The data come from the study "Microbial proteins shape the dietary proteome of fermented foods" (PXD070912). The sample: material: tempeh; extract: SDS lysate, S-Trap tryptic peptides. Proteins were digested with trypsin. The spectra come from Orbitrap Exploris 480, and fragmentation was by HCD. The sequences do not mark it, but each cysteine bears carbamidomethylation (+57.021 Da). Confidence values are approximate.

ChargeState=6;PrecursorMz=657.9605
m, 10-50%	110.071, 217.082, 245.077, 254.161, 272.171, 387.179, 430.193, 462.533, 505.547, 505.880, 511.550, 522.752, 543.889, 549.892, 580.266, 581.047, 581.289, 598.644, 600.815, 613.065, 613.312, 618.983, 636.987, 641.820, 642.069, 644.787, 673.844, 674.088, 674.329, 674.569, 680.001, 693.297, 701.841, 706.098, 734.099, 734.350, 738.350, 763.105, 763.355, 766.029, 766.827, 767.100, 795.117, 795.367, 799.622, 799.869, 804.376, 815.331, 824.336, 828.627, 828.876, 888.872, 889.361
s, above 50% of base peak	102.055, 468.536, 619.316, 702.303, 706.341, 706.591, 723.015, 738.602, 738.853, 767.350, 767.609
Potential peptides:
- RPSHGKHEDDEDEDEEEDQPRPDHPPQRPSRPE (90%)
Mods: none
Elemental formula: C160H240N54O64
Monoisotopic mass: 3941.7185 Da
Precursor error: +0.2 ppm
Explained intensity: 39%
Backbone bonds with an ion: 12 of 32
Neutral mass: 3941.719 Da
Cleavage: one end was not made by the enzyme
Fragment ions: 102.055 [E immonium], 110.071 [H immonium], 254.161 [b(2)], 387.179 [b(10)³⁺], 430.193 [b(11)³⁺], 468.536 [b(12)³⁺], 511.550 [b(13)³⁺], 522.752 [b(9)²⁺], 549.892 [b(14)³⁺], 580.266 [b(10)²⁺], 598.644 [y(15)³⁺], 600.815 [y(10)²⁺], 636.987 [y(16)³⁺], 644.787 [b(11)²⁺], 680.001 [y(17)³⁺], 693.297 [b(12)-H2O²⁺], 702.303 [b(12)²⁺], 723.015 [y(18)³⁺], 766.029 [y(19)³⁺], 766.827 [b(13)²⁺], 804.376 [y(20)³⁺], 815.331 [b(14)-H2O²⁺], 824.336 [b(14)²⁺]